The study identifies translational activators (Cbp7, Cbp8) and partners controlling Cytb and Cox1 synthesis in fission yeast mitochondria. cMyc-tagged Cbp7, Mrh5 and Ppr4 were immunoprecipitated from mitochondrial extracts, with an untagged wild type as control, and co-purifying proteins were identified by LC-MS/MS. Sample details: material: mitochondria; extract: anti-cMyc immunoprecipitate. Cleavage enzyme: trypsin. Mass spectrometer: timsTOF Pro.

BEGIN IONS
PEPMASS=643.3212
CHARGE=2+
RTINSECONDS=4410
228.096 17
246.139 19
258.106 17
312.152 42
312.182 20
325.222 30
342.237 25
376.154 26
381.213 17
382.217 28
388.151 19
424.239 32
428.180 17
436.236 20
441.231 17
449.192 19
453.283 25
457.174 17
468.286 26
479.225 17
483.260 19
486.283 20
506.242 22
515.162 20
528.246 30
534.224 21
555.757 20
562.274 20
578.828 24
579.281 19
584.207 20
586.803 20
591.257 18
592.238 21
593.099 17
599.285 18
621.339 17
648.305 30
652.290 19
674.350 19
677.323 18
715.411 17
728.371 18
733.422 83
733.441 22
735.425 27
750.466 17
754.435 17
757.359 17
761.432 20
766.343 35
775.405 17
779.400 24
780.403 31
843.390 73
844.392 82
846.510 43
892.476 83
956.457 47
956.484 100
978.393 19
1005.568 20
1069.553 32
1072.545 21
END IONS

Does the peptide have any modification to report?
Yes, the peptide carries oxidation on M8.

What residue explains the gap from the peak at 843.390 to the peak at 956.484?
The observed gap, 113.094, agrees with the residue mass of leucine or isoleucine (L/I), 113.084.

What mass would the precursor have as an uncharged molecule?
With 1.00728 as the proton mass, (m/z − 1.00728) × 2 = 1284.628 Da.

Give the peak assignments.
381.21 (y3), 528.25 (y4), 843.39 (y7), 956.48 (y8), 1069.55 (y9), 892.48 (y8-CH4SO), 312.15 (b3-H2O)

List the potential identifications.
DTLLSLDM(ox)AYK, near certain, 99%

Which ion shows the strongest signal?
m/z 956.484 = y8; the last 8 residues (LSLDMAYK), charge 1+.